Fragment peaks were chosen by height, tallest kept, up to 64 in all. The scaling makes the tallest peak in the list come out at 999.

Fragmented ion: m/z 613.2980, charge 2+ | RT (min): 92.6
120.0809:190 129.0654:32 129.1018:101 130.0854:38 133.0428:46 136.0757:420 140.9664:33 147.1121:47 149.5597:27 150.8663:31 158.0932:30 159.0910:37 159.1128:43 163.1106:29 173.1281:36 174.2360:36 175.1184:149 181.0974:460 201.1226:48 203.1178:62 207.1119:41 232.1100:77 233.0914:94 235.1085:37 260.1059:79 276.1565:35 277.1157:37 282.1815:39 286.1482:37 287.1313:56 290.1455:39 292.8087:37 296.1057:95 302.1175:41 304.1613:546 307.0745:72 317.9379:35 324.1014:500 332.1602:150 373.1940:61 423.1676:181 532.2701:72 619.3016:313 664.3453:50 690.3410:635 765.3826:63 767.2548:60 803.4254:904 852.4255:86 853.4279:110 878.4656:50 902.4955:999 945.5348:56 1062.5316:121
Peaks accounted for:
y1 +R 175.1184
y2 +E 304.1613
y4 +LD 532.2701
y5 +S 619.3016
y6 +A 690.3410
y7 +L 803.4254
y8 +V 902.4955
y9 +C(+57.02) 1062.5316
b2 +YC(+57.02) 324.1014
b3 +V 423.1676
y1-NH3 158.0932
y2-H2O 286.1482
y2-NH3 287.1313
a2 296.1057
int. SL-CO 173.1281
int. SL 201.1226
int. C(+57.02)V-CO 232.1100
int. C(+57.02)V 260.1059
Imm-C(cam) 133.0428
Imm-Y 136.0757
Possible sequences:
#1 YC(+57.02)VLASLDER (confidence 0.99)
Molecular formula: C52H84N14O18S
Calculated monoisotopic mass: 1224.5809 Da
Explained intensity: 69%
Cleavages seen: 8 of 9
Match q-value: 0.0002
Precursor neutral mass: 1224.581 Da

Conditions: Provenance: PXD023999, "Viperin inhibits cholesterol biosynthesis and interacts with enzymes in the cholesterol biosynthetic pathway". Sample origin: Homo sapiens. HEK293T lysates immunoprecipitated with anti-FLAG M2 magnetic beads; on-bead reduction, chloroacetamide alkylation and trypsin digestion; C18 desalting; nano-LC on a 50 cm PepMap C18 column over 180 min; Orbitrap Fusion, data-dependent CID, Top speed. Sample conditions: strain: HEK293T; material: cells; genotype: 3x-FLAG-viperin overexpression; treatment: anti-FLAG pull-down; extract: anti-FLAG immunoprecipitation. Enzyme used for proteolysis: trypsin. Acquisition details: instrument Orbitrap Fusion, fragmentation HCD.